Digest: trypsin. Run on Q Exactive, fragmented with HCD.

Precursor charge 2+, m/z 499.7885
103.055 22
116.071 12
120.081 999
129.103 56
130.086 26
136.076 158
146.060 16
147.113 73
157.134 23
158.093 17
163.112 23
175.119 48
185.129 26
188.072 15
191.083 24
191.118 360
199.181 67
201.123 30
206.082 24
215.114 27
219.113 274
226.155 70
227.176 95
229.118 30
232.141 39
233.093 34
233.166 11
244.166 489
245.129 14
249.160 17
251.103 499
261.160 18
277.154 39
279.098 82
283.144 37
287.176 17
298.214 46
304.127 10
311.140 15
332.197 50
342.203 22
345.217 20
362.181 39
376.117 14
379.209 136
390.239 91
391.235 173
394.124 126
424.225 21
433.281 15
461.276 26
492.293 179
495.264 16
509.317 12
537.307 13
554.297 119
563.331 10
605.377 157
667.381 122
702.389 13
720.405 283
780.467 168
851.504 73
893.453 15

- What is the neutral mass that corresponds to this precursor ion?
  997.562 Da, where the mass equals 2 times (m/z − 1.00728).

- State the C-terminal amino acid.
  Lysine, i.e. K.

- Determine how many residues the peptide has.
  8 residues long.

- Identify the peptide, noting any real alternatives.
  FALLYFPK (99%)

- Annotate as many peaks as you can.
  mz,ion
120.081,Imm-F
244.166,y2
191.118,a2
219.113,b2
391.235,y3
780.467,y6
136.076,Imm-Y
667.381,y5
554.297,y4
227.176,internal-LL
390.239,internal-LLY
147.113,y1
851.504,y7
226.155,y2-H2O
199.181,internal-LL-CO
129.103,y1-H2O
332.197,b3
298.214,internal-ALL
277.154,internal-LY
283.144,internal-YF-CO
130.086,y1-NH3
185.129,internal-AL
461.276,internal-ALLY
157.134,internal-AL-CO
424.225,internal-LYF
249.160,internal-LY-CO
311.140,internal-YF
245.129,internal-FP
537.307,internal-LLYF
Probable second peptide in the scan: DYDLLFGR [z=2] - y1 175.119, y2 232.141, b2 279.098, y3 379.209, b3 394.124, y4 492.293, y5 605.377, y6 720.405